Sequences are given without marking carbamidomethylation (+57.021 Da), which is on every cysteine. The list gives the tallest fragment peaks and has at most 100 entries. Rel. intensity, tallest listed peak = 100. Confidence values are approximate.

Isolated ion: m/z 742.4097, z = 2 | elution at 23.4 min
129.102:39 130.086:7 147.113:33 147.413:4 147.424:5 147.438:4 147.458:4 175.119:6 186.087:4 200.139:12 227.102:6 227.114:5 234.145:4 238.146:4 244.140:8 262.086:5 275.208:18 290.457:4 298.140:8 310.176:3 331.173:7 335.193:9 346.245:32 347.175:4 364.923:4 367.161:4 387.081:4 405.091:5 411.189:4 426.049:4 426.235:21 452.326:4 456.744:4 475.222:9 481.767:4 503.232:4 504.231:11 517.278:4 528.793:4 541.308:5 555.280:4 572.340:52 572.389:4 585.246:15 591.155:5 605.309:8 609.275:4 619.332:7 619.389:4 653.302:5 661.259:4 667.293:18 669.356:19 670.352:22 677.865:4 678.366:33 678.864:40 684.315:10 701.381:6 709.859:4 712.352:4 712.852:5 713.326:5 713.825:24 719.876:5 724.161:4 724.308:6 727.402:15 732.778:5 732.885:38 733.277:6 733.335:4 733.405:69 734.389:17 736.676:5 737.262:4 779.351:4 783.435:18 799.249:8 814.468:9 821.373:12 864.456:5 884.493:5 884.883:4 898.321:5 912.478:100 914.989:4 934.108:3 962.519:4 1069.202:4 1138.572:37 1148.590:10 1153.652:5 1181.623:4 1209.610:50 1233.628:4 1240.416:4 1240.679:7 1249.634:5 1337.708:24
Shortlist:
1. SRSPLELEPEAKK: 99%
PTMs: none
Molecular formula: C64H110N18O22
Precursor error: +0.4 ppm
Share of listed intensity explained: 55%
Bond coverage: 9 of 12
Observed mass: 1482.805 Da
Residues whose order the peaks leave open: S1-R2, P4-L5, P9-E10
Peak identities: y1 147.11 | y2 275.21 | y3 346.25 | y5 572.34 | y6 701.38 | y7 814.47 | y10 1153.65 | y11 1240.68 | b2 244.14 | b3 331.17 | b5 541.31 | b6 670.35 | b7 783.44 | b8 912.48 | b8^2 456.74 | b10 1138.57 | b11 1209.61 | b11^2 605.31 | b12 1337.71 | b12^2 669.36 | y1-18 129.10 | y1-17 130.09 | b2-17 227.11 | a11 1181.62 | precursor-18^2 733.41 | AK internal 200.14 | EP internal 227.10 | PEA internal 298.14 | PEAK internal 426.24

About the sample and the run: Recorded for this sample: run type: standard. Acquired with HCD fragmentation. These are synthetic peptides, not a digest.